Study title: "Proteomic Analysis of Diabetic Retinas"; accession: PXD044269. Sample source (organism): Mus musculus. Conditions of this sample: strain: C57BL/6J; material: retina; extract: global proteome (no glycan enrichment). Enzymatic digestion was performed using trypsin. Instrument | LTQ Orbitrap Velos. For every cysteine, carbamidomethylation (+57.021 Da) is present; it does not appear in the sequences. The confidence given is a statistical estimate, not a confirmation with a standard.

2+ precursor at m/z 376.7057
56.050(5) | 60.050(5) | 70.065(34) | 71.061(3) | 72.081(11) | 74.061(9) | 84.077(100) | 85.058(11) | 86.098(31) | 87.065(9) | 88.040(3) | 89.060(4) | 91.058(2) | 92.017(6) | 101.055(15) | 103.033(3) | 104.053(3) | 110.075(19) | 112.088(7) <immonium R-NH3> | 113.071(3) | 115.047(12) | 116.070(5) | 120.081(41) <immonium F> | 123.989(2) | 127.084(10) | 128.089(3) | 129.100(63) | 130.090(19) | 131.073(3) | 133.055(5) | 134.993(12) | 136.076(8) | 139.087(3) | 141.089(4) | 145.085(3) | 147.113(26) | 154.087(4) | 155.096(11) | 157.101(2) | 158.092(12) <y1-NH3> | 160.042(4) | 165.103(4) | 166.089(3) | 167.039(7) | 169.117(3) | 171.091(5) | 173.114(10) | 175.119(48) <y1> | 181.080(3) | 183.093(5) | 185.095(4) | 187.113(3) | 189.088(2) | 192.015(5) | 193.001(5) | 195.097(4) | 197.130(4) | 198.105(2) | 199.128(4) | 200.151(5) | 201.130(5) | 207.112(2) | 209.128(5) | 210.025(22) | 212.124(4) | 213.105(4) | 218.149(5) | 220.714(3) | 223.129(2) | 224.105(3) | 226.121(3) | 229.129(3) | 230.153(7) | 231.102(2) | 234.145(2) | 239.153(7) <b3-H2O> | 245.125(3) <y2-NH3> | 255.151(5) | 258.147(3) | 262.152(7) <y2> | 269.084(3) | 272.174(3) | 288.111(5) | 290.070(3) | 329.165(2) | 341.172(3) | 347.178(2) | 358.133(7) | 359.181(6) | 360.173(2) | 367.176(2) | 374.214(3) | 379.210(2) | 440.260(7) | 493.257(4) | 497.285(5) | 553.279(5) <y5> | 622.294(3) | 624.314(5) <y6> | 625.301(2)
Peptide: KAGSFSR
Assignment confidence: fairly confident
Not ruled out: none
Explained intensity: 16%
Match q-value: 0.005
Residues the ladder does not order: G3-F5